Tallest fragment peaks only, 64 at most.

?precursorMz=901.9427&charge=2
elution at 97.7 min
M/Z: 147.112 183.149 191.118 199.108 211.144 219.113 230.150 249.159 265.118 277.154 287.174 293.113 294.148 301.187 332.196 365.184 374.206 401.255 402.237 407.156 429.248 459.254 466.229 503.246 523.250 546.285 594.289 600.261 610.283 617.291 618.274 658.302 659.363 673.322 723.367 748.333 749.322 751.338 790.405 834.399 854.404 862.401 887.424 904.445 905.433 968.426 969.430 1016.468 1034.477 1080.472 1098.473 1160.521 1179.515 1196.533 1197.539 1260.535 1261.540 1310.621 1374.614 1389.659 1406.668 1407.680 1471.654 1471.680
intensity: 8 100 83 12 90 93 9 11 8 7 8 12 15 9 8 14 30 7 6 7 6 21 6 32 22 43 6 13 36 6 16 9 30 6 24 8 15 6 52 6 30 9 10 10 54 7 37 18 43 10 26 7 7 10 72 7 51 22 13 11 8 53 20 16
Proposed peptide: AFIPLYEN(deam)MLSGTAM(ox)K (confidence 99%)
PTMs: deamidation on N8 and oxidation on M15
Formula: C81H127N17O25S2
Theoretical neutral mass: 1801.8630 Da
Share of listed intensity explained: 66%
Measured neutral mass: 1801.871 Da
Stretches of unproven order: A1-F2
Assigned peaks: [(147.112, "y(1)"), (191.118, "a(2)"), (219.113, "b(2)"), (230.150, "y(2)-CH4SO"), (294.148, "y(2)"), (301.187, "y(3)-CH4SO"), (332.196, "b(3)"), (365.184, "y(3)"), (374.206, "internal PLY"), (401.255, "a(4)"), (429.248, "b(4)"), (459.254, "y(5)-CH4SO"), (466.229, "y(4)"), (503.246, "internal PLYE"), (523.250, "y(5)"), (546.285, "y(6)-CH4SO"), (610.283, "y(6)"), (618.274, "internal PLYEN(deam)"), (723.367, "y(7)"), (790.405, "y(8)-CH4SO"), (854.404, "y(8)"), (905.433, "y(9)-CH4SO"), (969.430, "y(9)"), (1034.477, "y(10)-CH4SO"), (1080.472, "y(10)-H2O"), (1098.473, "y(10)"), (1197.539, "y(11)-CH4SO"), (1261.540, "y(11)"), (1310.621, "y(12)-CH4SO"), (1374.614, "y(12)"), (1407.680, "y(13)-CH4SO"), (1471.680, "y(13)")]

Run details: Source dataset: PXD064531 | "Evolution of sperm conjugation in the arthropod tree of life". The sample: organism: Cuerna striata; material: spermatostyles (pooled from several males); extract: SDS-PAGE gel slice, in-gel tryptic digest; fraction: gel slice 3. Protease for the digest: trypsin. Instrument: Orbitrap Fusion Lumos.